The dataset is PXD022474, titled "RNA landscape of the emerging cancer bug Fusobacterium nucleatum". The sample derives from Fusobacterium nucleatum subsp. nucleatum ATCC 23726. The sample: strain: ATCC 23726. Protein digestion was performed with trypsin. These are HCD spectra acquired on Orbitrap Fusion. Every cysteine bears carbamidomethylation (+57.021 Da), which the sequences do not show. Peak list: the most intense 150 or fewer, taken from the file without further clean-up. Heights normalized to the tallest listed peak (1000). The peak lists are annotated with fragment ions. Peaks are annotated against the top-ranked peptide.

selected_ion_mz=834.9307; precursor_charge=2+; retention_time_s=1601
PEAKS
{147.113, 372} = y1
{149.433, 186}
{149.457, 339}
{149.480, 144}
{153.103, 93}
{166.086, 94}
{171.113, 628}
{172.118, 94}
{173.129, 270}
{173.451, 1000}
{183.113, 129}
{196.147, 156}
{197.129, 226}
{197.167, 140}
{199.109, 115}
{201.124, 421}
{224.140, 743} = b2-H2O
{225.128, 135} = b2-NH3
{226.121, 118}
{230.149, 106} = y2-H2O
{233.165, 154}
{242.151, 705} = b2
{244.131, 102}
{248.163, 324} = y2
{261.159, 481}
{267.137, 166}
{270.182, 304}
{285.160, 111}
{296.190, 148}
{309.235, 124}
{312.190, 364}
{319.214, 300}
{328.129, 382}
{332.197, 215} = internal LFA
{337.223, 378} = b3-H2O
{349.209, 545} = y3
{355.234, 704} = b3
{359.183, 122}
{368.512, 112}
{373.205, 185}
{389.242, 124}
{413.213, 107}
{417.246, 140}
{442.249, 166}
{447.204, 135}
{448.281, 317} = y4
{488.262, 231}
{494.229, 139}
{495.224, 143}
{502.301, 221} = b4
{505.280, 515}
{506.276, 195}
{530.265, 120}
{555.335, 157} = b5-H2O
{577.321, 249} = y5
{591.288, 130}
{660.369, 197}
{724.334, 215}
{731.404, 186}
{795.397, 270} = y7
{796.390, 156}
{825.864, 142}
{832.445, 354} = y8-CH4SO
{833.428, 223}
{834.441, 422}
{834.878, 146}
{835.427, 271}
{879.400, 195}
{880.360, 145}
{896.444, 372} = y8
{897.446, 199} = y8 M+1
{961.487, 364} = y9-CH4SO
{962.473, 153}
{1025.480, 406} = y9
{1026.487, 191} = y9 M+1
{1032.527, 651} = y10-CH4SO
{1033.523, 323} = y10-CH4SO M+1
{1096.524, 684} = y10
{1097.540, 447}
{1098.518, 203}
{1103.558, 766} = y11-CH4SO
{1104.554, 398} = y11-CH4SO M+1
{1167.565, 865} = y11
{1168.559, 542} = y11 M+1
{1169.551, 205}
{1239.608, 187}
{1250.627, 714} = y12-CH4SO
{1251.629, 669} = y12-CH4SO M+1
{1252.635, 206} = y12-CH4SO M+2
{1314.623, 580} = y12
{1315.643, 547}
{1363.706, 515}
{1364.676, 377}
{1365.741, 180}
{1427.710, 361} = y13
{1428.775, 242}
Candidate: (ac)-AKLFAAETAM(ox)EVTTK
Estimated probability: 0.85
Modified residues: acetylation on the N-terminus and oxidation on M10
Theoretical neutral mass: 1667.8440 Da
Precursor error: +1.7 ppm
Cleavages seen: 12 of 14
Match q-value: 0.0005
From protein: Acyl-CoA dehydrogenase, C-terminal domain protein (bcd2, D5RDU9)
Position in protein: 321-335
Precursor neutral mass: 1667.847 Da